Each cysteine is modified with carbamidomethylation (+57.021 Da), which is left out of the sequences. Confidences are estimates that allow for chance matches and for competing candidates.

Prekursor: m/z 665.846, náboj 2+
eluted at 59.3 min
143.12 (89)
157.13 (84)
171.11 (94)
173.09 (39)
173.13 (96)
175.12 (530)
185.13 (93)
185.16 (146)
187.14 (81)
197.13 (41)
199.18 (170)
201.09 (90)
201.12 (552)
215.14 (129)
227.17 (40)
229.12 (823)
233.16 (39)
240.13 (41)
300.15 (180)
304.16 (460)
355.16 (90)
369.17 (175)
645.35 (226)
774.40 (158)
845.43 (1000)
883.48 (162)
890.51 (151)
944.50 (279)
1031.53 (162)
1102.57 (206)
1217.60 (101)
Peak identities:
| m/z | ion |
|---|---|
| 175.12 | y1 +R |
| 304.16 | y2 +E |
| 645.35 | y5 +LVE |
| 774.40 | y6 +E |
| 845.43 | y7 +A |
| 944.50 | y8 +V |
| 1031.53 | y9 +S |
| 1102.57 | y10 +A |
| 1217.60 | y11 +D |
| 229.12 | b2 +ID |
| 300.15 | b3 +A |
| 369.17 | b4-H2O |
| 201.12 | a2 |
| 143.12 | internal VA-CO |
| 171.11 | internal VA |
| 173.09 | internal AE-CO |
| 201.09 | internal AE |
Top candidate: IDASVAELVEER (fair, 75%); IDASVAELLDER (speculative, 15%)
The evidence is split between these peptides.
Observed mass: 1329.677 Da

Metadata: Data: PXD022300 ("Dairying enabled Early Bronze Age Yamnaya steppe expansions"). Conditions of this sample: organism: Homo sapiens; material: dental calculus (ancient). The proteins underwent trypsin digestion. Mass spectrometer: Q Exactive HF.